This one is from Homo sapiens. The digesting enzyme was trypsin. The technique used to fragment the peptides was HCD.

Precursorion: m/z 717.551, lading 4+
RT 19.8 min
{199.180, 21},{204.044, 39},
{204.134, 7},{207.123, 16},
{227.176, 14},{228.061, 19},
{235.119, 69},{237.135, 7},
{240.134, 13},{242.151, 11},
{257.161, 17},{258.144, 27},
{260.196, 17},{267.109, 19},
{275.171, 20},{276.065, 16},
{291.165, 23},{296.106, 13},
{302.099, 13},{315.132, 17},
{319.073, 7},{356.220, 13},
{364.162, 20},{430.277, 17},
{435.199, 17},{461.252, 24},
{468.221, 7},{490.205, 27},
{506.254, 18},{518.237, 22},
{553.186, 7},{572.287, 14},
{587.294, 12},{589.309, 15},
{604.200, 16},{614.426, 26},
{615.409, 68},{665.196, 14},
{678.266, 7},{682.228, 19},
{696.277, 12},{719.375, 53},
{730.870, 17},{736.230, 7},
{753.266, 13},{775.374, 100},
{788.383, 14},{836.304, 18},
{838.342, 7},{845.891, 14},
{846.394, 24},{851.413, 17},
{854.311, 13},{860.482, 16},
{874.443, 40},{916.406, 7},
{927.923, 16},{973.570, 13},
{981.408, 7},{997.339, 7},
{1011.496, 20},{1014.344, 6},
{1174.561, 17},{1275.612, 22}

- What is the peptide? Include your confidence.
  [Carbamyl]-C[Carbamidomethyl]DPHEATC[Carbamidomethyl]YDDGKTYHVGEQWQK, 99%

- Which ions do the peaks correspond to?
  204.044 b1, 257.161 y2-18, 258.144 y2-17, 275.171 y2, 315.132 internal GEQ, 319.073 b2, 364.162 internal PHE, 435.199 internal PHEA, 461.252 y3, 506.254 y8^2, 553.186 b4, 572.287 y4-17, 589.309 y4, 682.228 b5, 696.277 internal PHEATC[Carbamidomethyl], 730.870 y12^2, 753.266 b6, 775.374 y6, 788.383 y13^2, 836.304 b7-18, 845.891 y14^2, 846.394 y14^2 M+1, 854.311 b7, 874.443 y7, 1011.496 y8, 1014.344 b8, 1174.561 y9, 1275.612 y10

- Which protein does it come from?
  Fibronectin (FN1, P02751), residues 2379 to 2401.

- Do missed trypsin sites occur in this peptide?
  The missed-cleavage count is 1, with no cut after K13.

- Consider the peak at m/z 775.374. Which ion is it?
  That peak, m/z 775.374, is y6: the last 6 residues (GEQWQK), charge 1+.